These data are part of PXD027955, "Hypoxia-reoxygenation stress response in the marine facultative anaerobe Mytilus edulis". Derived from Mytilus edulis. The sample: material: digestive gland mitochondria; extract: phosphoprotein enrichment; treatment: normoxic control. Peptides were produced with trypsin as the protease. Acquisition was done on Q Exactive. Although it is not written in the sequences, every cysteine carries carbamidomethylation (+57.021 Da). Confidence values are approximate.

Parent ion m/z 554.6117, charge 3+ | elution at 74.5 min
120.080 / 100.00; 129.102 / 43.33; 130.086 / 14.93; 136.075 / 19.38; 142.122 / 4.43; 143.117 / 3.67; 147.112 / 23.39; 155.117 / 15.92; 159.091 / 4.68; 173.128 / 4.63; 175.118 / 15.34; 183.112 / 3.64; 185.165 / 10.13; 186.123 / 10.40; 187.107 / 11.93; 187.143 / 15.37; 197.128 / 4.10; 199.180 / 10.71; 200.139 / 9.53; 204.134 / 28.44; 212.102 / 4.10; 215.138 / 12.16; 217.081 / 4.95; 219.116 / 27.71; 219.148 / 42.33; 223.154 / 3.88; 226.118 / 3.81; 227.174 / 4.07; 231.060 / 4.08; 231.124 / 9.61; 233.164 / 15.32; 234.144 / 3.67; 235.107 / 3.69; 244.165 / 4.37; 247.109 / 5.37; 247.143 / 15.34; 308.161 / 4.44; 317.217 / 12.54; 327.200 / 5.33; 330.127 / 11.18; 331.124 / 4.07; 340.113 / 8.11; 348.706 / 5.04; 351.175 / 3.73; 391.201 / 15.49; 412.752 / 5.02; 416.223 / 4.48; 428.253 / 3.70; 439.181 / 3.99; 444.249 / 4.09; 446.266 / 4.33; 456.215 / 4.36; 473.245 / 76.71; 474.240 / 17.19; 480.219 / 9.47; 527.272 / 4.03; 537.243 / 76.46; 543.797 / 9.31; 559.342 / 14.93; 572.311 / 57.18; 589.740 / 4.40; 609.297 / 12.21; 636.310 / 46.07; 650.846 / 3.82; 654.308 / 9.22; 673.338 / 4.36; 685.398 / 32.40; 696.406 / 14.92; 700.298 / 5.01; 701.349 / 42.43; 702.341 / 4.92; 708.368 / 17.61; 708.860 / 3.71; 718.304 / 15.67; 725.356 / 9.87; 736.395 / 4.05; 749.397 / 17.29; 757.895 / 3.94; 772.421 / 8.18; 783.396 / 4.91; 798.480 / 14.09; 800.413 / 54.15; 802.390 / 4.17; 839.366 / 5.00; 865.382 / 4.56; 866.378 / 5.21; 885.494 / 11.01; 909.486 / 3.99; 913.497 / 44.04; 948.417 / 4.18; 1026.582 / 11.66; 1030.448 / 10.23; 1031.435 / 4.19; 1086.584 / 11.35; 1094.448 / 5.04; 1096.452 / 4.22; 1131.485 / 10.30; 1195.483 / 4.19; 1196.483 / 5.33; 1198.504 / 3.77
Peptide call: M[Oxidation]VDDVFDKHIEIGK [secure]
Formula: C73H116N18O24S | Mass error: +0.1 ppm | Backbone bonds with an ion: 11 of 13 | Organism: Mytilus edulis
Fragment assignments:
120.080  imm. F
129.102  y1-H2O
204.134  y2
219.116  a2
147.112  y1
708.368  y12++
130.086  y1-NH3
559.342  y5
696.406  y6
317.217  y3
187.107  y2-NH3
1086.584  y9
330.127  int(VDD)
186.123  y2-H2O
543.797  y9++
247.109  b2
348.706  y6++
412.752  y7++
446.266  y4
948.417  b8-H2O
757.895  y13++
650.846  y11++
428.253  y4-H2O
183.112  b2-CH4SO